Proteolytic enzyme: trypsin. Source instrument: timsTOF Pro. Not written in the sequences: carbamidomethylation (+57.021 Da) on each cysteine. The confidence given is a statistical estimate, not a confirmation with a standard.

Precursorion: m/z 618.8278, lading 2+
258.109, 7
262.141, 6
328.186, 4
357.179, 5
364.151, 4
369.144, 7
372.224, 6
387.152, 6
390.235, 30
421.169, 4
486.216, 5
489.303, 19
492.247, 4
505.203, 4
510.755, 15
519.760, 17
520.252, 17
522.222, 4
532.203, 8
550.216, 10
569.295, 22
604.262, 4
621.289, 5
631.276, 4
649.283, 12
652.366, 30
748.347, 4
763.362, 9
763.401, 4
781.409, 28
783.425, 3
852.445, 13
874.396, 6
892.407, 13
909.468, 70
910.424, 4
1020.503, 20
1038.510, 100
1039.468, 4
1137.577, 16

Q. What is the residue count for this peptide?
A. A total of 11 residues.

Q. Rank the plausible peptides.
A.
1. VVEGAEYVKDK | very strong, 99%

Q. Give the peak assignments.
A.
1038.51 → y9
909.47 → y8
652.37 → y5
390.24 → y3
781.41 → y6
569.30 → y10^2
1020.50 → y9-18
489.30 → y4
519.76 → y9^2
1137.58 → y10
510.76 → y9-18^2
852.45 → y7
258.11 → int. EGA
262.14 → y2
387.15 → int. EGAE
372.22 → y3-18
357.18 → int. VEGA
421.17 → int. GAEY
364.15 → int. AEY
328.19 → b3
748.35 → b7
763.40 → y6-18

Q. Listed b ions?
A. b3 and b7.

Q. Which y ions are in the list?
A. y2, y3, y4, y5, y6, y7, y8, y9 and y10.

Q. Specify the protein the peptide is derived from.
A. Lea-1B' (D4NWG0), residues 54 to 64; it is shared, with other genes numbering 1.

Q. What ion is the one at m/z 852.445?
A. m/z 852.445 is identified as y7, representing the last 7 residues (AEYVKDK), charge 1+.